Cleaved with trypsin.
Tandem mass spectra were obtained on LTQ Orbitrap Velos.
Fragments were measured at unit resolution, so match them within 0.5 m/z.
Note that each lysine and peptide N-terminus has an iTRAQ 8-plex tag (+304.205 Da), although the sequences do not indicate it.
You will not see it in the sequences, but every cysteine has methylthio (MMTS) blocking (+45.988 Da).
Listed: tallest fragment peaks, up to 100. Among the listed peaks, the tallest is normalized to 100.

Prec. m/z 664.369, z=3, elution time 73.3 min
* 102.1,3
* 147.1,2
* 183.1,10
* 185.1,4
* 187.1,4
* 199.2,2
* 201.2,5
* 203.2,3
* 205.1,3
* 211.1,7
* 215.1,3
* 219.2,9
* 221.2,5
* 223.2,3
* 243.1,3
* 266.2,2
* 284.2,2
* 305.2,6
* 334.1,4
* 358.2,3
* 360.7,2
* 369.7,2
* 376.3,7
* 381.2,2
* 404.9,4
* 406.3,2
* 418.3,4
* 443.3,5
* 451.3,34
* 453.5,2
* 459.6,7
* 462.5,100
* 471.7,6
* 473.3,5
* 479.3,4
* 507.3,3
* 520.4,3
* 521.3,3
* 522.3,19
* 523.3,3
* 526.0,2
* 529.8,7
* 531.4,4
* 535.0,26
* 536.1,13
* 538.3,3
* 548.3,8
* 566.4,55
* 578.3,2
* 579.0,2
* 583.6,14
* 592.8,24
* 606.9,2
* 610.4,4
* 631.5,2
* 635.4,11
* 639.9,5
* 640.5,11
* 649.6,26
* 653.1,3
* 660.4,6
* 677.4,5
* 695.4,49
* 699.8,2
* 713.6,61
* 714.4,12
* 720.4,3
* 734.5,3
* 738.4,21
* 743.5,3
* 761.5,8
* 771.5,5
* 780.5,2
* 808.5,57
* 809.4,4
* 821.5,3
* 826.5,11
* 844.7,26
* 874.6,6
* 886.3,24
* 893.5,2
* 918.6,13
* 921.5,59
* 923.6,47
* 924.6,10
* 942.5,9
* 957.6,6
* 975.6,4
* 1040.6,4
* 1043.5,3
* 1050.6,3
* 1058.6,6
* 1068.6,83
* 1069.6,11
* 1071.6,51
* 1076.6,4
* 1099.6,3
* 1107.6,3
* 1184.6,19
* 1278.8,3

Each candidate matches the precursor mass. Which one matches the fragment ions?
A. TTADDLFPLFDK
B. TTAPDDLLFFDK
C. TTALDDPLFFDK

A; TTADDLFPLFDK. b and y ions matched in the spectrum: 17 for A, 8 for B and 10 for C.

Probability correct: 0.99
Assigned peaks:
b1	406.3
y1	451.3
y5(2+)	462.5
a2	479.3
b2	507.3
b7(2+)	535.0
y2-H2O	548.3
y2	566.4
b3	578.3
b8(2+) or y7-H2O(2+)	583.6
y7(2+)	592.8
b9(2+)	639.9
y3-H2O	695.4
b10(2+) or y3	713.6
b5	808.5
b5 M+1	809.4
y4	826.5
b6	921.5
y5	923.6
y5 M+1	924.6
b7-H2O	1050.6
b7	1068.6
b7 M+1	1069.6
b9	1278.8